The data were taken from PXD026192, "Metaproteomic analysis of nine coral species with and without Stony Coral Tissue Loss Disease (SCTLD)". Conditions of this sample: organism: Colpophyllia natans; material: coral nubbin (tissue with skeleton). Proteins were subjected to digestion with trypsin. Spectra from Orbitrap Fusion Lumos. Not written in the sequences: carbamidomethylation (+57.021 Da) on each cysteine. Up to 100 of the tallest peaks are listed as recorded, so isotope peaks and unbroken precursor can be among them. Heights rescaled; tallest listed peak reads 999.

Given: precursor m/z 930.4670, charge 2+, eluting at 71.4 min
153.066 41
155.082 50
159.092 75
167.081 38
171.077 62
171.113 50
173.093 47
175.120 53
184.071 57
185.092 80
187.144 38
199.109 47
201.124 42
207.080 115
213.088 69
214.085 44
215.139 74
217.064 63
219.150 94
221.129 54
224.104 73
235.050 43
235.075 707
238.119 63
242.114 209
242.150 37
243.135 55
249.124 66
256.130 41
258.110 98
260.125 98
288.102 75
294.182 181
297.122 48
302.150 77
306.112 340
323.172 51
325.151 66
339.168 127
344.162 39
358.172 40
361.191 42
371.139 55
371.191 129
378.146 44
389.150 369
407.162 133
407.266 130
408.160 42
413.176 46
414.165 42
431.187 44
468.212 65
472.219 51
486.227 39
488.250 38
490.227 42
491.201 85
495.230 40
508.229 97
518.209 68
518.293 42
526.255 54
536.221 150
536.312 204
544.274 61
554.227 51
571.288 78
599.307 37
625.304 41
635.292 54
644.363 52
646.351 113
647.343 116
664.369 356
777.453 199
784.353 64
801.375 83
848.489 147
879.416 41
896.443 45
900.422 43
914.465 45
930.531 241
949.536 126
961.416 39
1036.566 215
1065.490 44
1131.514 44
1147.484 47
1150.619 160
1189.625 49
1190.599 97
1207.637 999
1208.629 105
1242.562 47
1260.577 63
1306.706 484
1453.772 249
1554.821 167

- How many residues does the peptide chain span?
  Length: 17 residues.

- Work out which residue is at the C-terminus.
  Lysine, symbol K.

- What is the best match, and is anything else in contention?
  1. M(ox)SATFVGNSTAIQELFK - firm, 99%

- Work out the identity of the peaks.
  internal AT-H2O: 155.082
b2-CH4SO+: 171.077
internal AT: 173.093
a2+: 207.080
internal EL-CO: 215.139
b2-H2O+: 217.064
internal TF-CO: 221.129
b2+: 235.075
b3-CH4SO+: 242.114
internal IQ: 242.150
internal EL: 243.135
internal TF: 249.124
internal QE: 258.110
internal SAT: 260.125
b3-H2O+: 288.102
y2+: 294.182
b3+: 306.112
internal VGNS: 358.172
internal IQE: 371.191
b4-H2O+: 389.150
b4+: 407.162
y3+: 407.266
b5-CH4SO+: 490.227
y4-H2O+: 518.293
b5-H2O+: 536.221
y4+: 536.312
b5+: 554.227
b6-H2O+: 635.292
y5-NH3+: 647.343
y5+: 664.369
y6+: 777.453
y7+: 848.489
y8+: 949.536
y9+: 1036.566
y10+: 1150.619
y11-H2O+: 1189.625
y11-NH3+: 1190.599
y11+: 1207.637
y12+: 1306.706
y13+: 1453.772
y14+: 1554.821

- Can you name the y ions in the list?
  y2, y3, y4, y5, y6, y7, y8, y9, y10, y11, y12, y13 and y14.

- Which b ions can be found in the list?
  b2, b3, b4 and b5.

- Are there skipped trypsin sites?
  The peptide contains none.

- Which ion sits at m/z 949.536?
  At m/z 949.536: y8+, corresponding to the last 8 residues (TAIQELFK), charge 1+.